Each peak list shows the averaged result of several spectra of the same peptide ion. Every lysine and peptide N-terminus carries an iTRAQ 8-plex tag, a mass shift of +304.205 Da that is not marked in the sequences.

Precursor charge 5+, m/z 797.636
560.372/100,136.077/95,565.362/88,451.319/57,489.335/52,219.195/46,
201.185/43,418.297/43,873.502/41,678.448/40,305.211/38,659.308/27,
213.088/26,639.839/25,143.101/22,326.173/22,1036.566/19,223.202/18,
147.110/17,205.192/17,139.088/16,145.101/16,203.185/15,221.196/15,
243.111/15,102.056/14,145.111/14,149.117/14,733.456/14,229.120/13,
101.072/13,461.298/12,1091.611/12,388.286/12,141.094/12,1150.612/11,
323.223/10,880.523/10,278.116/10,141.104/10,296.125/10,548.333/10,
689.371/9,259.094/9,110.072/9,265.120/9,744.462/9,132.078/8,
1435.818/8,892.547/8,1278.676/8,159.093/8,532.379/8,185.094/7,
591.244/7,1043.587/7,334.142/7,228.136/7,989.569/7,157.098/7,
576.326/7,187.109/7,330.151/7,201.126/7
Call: LAAPSEYNQVEYFSNVKPDLFADVINK (prob. 0.99)
Modified residues: only the fixed ones | Theoretical neutral mass: 3983.1448 Da | Backbone bonds with an ion: 13 of 26 | Protein: Cytochrome bo(3) ubiquinol oxidase subunit 2 (cyoA, P0ABJ1) | Protein positions: 254-280 | Residues whose order the peaks leave open: P4-S5, V10-K17, P18-A22, D23-V24
Annotation: {"101.07": "immonium Q", "102.06": "immonium E", "136.08": "immonium Y", "157.10": "int(PS-CO)", "185.09": "int(PS)", "201.13": "int(VE-CO)", "213.09": "int(PD)", "228.14": "int(QV)", "229.12": "int(VE)", "243.11": "int(NQ)", "278.12": "int(YN)", "305.21": "whole tag", "326.17": "int(PDL)", "334.14": "int(FAD)", "418.30": "b1", "451.32": "y1", "489.34": "b2", "532.38": "a3", "548.33": "y2-NH3", "560.37": "b3", "565.36": "y2", "591.24": "int(PSEYN)", "659.31": "int(PDLFAD)", "678.45": "y3", "733.46": "int(SNVK)", "744.46": "b5", "873.50": "b6", "892.55": "y5", "1036.57": "b7", "1150.61": "b8", "1278.68": "b9", "1435.82": "y10"}

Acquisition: Sample: Escherichia coli. Fragmentation: HCD.